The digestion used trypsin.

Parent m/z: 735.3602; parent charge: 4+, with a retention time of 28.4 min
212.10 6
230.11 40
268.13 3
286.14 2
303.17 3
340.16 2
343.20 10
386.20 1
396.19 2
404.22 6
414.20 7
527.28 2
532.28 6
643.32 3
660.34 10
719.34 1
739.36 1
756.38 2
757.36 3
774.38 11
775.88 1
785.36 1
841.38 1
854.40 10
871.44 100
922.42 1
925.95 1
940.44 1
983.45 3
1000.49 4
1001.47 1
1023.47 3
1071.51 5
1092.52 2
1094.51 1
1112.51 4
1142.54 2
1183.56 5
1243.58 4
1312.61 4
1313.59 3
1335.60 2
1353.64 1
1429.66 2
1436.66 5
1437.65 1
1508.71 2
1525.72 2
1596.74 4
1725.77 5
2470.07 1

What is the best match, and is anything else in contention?
TQLPSTQPTTESHTSVTAAEPNQQTQR, probability 99%

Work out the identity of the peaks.
871.44 [y7], 230.11 [b2], 774.38 [y6], 854.40 [y7-NH3], 660.34 [y5], 343.20 [b3], 414.20 [internal-PSTQ], 532.28 [y4], 212.10 [b2-H2O], 404.22 [y3], 1071.51 [y9], 1000.49 [y8], 1243.58 [y11], 1596.74 [b15], 757.36 [y6-NH3], 643.32 [y5-NH3], 303.17 [y2], 983.45 [y8-NH3], 340.16 [internal-PNQ], 527.28 [b5], 756.38 [b7], 1142.54 [y10], 739.36 [b7-NH3], 925.95 [b18-NH3^2]

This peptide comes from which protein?
BTB domain-containing protein (SMACR_07310, A0A8S8ZHR1), residues 1369 to 1395.

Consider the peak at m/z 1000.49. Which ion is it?
The ion observed at m/z 1000.49 is y8. It represents the last 8 residues (EPNQQTQR), charge 1+.

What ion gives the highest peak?
The peak at m/z 871.44 is assigned to y7, which represents the last 7 residues (PNQQTQR), charge 1+.